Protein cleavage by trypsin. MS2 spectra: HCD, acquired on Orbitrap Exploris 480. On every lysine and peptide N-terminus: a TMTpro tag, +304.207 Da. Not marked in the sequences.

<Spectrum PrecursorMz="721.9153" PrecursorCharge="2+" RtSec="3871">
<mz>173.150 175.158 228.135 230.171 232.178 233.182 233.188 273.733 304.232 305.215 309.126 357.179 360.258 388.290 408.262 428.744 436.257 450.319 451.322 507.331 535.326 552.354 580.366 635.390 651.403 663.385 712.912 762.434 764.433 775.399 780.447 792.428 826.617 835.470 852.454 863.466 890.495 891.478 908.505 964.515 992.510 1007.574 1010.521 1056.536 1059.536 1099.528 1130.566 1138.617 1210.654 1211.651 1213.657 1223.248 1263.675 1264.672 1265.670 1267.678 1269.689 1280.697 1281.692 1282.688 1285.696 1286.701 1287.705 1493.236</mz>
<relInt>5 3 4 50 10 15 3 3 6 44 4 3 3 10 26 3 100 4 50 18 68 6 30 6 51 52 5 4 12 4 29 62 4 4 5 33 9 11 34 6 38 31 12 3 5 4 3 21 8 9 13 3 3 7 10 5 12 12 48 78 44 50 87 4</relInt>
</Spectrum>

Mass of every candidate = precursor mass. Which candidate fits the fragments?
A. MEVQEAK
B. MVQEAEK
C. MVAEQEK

B. Ion types: b and y; matched: 6 for A, 12 for B and 8 for C.

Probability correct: 0.99
Identified fragments: VQ internal at 228.135, intact tag at 305.215, VQE internal at 357.179, a1 at 408.262, b1 at 436.257, y1 at 451.322, a2 at 507.331, b2 at 535.326, y2 at 580.366, a3 at 635.390, y3 at 651.403, b3 at 663.385, prec-H2O²⁺ at 712.912, y4-H2O at 762.434, a4 at 764.433, b4-NH3 at 775.399, y4 at 780.447, b4 at 792.428, a5 at 835.470, b5 at 863.466, y5-H2O at 890.495, y5-NH3 at 891.478, y5 at 908.505, a6 at 964.515, b6 at 992.510, y6 at 1007.574